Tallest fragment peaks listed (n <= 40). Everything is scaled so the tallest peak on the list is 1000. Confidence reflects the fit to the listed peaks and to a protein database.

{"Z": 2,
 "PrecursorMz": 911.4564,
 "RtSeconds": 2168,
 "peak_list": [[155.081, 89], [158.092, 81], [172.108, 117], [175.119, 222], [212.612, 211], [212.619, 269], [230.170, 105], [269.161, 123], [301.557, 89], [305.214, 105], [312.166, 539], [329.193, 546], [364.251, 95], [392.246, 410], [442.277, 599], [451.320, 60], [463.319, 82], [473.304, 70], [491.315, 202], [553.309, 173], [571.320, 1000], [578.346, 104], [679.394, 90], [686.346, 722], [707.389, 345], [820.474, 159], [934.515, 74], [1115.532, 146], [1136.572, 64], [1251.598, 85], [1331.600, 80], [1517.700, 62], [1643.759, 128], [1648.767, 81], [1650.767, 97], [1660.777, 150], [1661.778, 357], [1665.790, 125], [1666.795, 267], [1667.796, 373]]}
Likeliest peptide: [TMTpro]-SVSEINSDDELPGR (very likely, 90%)
PTMs: a TMTpro tag on the N-terminus
Molecular formula: C69[13C]7H125N19[15N]2O30
Calculated mass: 1820.9077 Da
Mass error: -5.2 ppm
Matched intensity: 70%
Cleavages seen: 11 of 13
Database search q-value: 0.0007
Source protein: TATA element modulatory factor 1 (Tmf1, A0A0G2JZ48)
Protein's organism: Rattus norvegicus
Measured neutral mass: 1820.898 Da
Stretches of unproven order: S7-D8, P12-G13
Assignments: y5 571.320; y6 686.346; y4 442.277; y3 329.193; y3-NH3 312.166; b1 392.246; b4 707.389; y1 175.119; b2 491.315; y5-H2O 553.309; b5 820.474; y10 1115.532; cleaved tag 305.214; b3 578.346; a1 364.251; a4 679.394; int(PG) 155.081; b9 1251.598; a2 463.319; y1-NH3 158.092; y12 1331.600; b6 934.515; b2-H2O 473.304; b8 1136.572

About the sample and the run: This one is from Rattus norvegicus. The sample: material: whole brain. Protein digestion was performed with trypsin. For these measurements the instrument was Orbitrap Fusion and fragmentation was done by HCD.